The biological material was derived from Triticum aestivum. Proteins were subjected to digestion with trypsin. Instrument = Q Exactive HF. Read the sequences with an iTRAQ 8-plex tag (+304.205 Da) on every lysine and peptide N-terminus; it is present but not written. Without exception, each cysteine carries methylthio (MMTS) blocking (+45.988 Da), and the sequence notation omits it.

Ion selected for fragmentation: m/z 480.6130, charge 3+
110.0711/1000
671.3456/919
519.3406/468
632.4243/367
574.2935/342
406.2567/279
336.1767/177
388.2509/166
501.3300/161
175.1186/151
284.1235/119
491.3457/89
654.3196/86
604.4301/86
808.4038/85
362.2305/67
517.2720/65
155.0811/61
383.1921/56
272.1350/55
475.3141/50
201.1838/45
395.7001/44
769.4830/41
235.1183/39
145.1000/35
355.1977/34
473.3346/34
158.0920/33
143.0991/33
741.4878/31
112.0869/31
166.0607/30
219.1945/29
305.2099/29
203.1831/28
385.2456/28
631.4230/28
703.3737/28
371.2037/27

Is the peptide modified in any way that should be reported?
None to report.

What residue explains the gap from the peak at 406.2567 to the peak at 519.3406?
Here the gap is 113.0839, a match for leucine or isoleucine (L/I) with its residue mass of 113.0841.

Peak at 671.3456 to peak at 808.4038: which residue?
The gap equals 137.0582 and corresponds to histidine (H), which has a residue mass of 137.0589.

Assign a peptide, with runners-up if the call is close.
TIIHPGEVNR [0.99]

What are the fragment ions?
Imm-H = 110.0711, Imm-R-NH3 = 112.0869, internal PG = 155.0811, y1-NH3 = 158.0920, y1 = 175.1186, internal HP = 235.1183, y2-NH3 = 272.1350, internal PGE = 284.1235, intact tag = 305.2099, y6^2 = 336.1767, y3-NH3 = 371.2037, internal PGEV = 383.1921, b4^2 = 385.2456, y7-H2O^2 = 395.7001, b1 = 406.2567, a2 = 491.3457, b2-H2O = 501.3300, y4 = 517.2720, b2 = 519.3406, y5 = 574.2935, a3 = 604.4301, b3 = 632.4243, y6-NH3 = 654.3196, y6 = 671.3456, a4 = 741.4878, b4 = 769.4830, y7 = 808.4038